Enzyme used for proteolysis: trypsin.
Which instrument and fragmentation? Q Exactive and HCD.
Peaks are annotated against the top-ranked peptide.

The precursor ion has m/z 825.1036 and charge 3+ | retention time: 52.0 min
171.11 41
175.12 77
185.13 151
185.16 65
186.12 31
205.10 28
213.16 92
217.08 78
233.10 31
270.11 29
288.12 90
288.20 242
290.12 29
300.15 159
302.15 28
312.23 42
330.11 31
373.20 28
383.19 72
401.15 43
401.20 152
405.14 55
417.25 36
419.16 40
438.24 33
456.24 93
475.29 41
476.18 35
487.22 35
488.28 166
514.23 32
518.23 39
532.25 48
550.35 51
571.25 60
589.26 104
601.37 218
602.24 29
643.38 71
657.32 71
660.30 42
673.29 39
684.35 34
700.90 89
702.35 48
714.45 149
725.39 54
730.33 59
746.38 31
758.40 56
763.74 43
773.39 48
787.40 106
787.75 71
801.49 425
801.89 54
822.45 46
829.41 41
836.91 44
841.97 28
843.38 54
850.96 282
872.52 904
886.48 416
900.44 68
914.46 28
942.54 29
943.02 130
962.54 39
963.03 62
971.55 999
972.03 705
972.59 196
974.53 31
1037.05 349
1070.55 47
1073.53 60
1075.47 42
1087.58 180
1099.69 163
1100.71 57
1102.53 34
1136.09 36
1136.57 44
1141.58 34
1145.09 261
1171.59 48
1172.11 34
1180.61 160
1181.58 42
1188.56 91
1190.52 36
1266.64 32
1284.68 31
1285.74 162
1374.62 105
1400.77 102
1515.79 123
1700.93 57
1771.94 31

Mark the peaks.
y1 +R 175.12
y2 +L 288.20
y3 +E 417.25
y4 +A 488.28
y5 +I 601.37
y6 +L 714.45
y8 +AS 872.52
y10 +KV 1099.69
y10++ 550.35
y12 +GE 1285.74
y12++ 643.38
y13 +D 1400.77
y13++ 700.90
y14 +D 1515.79
y14++ 758.40
y15++ +K 822.45
y16 +G 1700.93
y16++ 850.96
y17 +A 1771.94
y17++ 886.48
y18++ +L 943.02
y20++ +MG 1037.05
y21++ +T 1087.58
y21+++ 725.39
y22++ +D 1145.09
y23++ +A 1180.61
b2 +IA 185.13
b3 +D 300.15
b4 +T 401.20
b5 +M 532.25
b6 +G 589.26
b7 +L 702.35
b8 +A 773.39
b11 +GKD 1073.53
b12 +D 1188.56
b14 +GE 1374.62
b17++ +KVA 836.91
y16-H2O++ 841.97
y19-H2O++ 962.54
y19-NH3++ 963.03
y22-H2O++ 1136.09
y22-NH3++ 1136.57
y23-H2O++ 1171.59
y23-NH3++ 1172.11
b4-H2O 383.19
b5-H2O 514.23
b6-H2O 571.25
b7-H2O 684.35
b23-NH3++ 1141.58
internal GL 171.11
internal GK 186.12
internal TM-CO 205.10
internal DT 217.08
internal TM 233.10
internal ADT-H2O 270.11
internal ADT 288.12
internal TMG 290.12
internal MGL 302.15
internal DTMG 405.14
internal ADTM 419.16

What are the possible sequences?
IADTMGLAGKDDGEKVASLIAELR (prob. 0.99)